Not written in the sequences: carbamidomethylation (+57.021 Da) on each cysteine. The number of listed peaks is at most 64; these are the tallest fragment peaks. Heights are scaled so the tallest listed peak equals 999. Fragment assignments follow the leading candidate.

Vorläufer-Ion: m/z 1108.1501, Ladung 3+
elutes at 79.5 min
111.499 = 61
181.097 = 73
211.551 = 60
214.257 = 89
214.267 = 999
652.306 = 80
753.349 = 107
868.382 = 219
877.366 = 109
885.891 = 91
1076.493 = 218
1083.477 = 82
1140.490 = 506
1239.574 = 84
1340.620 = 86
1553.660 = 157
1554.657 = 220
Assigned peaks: 652.306: y6, 753.349: y7 +T, 868.382: y8 +D, 1083.477: y10 +SQ, 1140.490: y11 +G, 1239.574: y12 +V, 1340.620: y13 +T, 877.366: b8, 1553.660: b14, 1076.493: y11-CH4SO, 1554.657: y15-NH3
Possible identities:
  ACGM(ox)EGVRPGMYVEPTCATVGSQDTTGAM(ox)TR [80%]
  ACGMEGVRPGM(ox)YVEPTCATVGSQDTTGAM(ox)TR [10%]
The site of the modification is ambiguous.
Precursor neutral mass: 3321.428 Da

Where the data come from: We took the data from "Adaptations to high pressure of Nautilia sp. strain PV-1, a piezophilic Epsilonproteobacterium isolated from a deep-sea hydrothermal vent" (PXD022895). Sample species: Nautilia sp. PV-1. The study examines how hydrostatic pressure affects protein expression in a piezophilic, thermophilic, chemolithoautotrophic deep-sea vent bacterium. Cells were grown in a high-pressure continuous culture at high pressure (20 MPa) and low pressure, and in low-pressure batch culture, and compared by label-free spectral-counting proteomics with two biological and two technical replicates. Experimental condition: strain: PV-1; material: cells; genome: NZ_CP026530. The protein sample was treated with trypsin for digestion. Which instrument? Q Exactive HF.